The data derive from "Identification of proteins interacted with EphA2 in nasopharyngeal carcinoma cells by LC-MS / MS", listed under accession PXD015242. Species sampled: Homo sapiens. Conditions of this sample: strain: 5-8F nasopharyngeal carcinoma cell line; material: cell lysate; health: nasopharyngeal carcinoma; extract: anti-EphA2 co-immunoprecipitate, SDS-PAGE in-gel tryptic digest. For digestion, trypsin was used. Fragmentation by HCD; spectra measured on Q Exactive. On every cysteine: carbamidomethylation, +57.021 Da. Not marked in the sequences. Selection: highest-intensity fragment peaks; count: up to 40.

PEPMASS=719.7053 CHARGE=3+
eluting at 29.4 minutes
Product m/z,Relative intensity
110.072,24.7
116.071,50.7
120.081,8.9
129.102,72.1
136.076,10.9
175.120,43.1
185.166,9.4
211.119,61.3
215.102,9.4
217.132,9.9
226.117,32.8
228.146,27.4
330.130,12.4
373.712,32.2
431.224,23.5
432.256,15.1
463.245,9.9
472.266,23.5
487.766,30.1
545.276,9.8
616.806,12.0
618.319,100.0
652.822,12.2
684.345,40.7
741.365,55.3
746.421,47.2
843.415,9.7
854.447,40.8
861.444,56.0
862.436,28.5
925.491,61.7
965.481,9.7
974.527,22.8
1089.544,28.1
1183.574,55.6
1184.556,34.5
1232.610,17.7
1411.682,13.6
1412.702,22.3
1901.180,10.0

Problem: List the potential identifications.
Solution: ARPFPDGLAE[+14.0157]DIDKGEVSAR - highly likely

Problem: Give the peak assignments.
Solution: 618.32 [y6], 925.49 [b9], 211.12 [b2-NH3], 861.44 [y8], 1183.57 [b11], 741.37 [b7], 746.42 [y7], 175.12 [y1], 854.45 [b8], 684.35 [b6], 373.71 [y7^2], 487.77 [y9^2], 1089.54 [y10], 228.15 [b2], 431.22 [y8^2], 472.27 [b4], 974.53 [y9], 1232.61 [y11], 432.26 [y4], 1411.68 [b13], 330.13 [internal-AE[+14.0157]D], 616.81 [y11^2], 463.25 [b9^2], 545.28 [y10^2], 843.42 [y16^2], 965.48 [y18^2], 215.10 [internal-AE[+14.0157]], 120.08 [immonium F]

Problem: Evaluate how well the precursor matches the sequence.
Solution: Using the theoretical m/z of 719.7027, one obtains an error of +3.6 ppm.